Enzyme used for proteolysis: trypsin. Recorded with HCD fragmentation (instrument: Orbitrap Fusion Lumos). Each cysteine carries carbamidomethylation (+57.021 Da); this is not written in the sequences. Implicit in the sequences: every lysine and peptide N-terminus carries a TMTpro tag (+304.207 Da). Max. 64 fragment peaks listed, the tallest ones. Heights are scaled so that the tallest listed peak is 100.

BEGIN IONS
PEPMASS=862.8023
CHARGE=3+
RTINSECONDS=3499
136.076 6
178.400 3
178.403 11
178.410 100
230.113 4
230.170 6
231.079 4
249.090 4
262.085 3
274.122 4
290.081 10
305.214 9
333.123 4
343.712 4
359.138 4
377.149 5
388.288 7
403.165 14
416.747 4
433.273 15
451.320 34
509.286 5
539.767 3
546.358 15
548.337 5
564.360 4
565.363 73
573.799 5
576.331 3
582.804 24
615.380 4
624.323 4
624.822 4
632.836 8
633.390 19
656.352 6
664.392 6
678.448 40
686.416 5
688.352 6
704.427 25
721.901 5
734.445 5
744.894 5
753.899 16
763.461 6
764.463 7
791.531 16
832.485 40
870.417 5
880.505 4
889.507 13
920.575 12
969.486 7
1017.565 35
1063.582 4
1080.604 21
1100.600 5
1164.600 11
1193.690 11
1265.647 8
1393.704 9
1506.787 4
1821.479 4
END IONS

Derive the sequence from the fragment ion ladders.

Converting the precursor at m/z 862.8023 (3+) to neutral mass gives 2585.385 Da.

Beginning at water plus a proton (19.018), read the y ions from the C-terminus:
y1 451.320: +432.302 = K(+304.21)
y2 565.363: +114.043 = N
y3 678.448: +113.085 = L/I
y4 791.531: +113.083 = L/I
y5 920.575: +129.044 = E
y6 1080.604: +160.029 = C(+57.02)
y7 1193.690: +113.086 = L/I
From the final y ion to the whole peptide (MH+): 1392.70 = a gap (residues unknown)

From the N-terminus, the b series, with one proton (1.007) as its origin:
b1 433.273: +432.266 = Q with the terminal +304.21
b2 546.358: +113.085 = L/I
b3 633.390: +87.032 = S
b4 704.427: +71.037 = A
b5 832.485: +128.058 = Q
b6 889.507: +57.022 = G
b7 1017.565: +128.058 = Q
b8 1164.600: +147.035 = M(+15.99)
b9 1265.647: +101.047 = T
b10 1393.704: +128.057 = Q
b11 1506.787: +113.083 = L/I

The assignment is QLSAQGQM[+15.9949]TQLCELINK, and calculation gives its mass as 2585.380 Da. Caveat: nothing in these steps tells L from I.

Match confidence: 99%
Peak annotations:
y1: 451.320
y2: 565.363
y3: 678.448
y4: 791.531
y5: 920.575
y6: 1080.604
y7: 1193.690
b1: 433.273
b2: 546.358
b3: 633.390
b4: 704.427
b5: 832.485
b6: 889.507
b7: 1017.565
b8: 1164.600
b9: 1265.647
b10: 1393.704
b11: 1506.787
y2-17: 548.337
y6-17: 1063.582
b3-18: 615.380
b4-18: 686.416
b8-64: 1100.600
internal TQ: 230.113
internal M[+15.9949]T-18: 231.079
internal M[+15.9949]T: 249.090
internal CE-28: 262.085
internal LC: 274.122
internal CE: 290.081
internal GQM[+15.9949]: 333.123
internal QM[+15.9949]T-18: 359.138
internal QM[+15.9949]T: 377.149
internal LCE: 403.165
tag ion: 305.214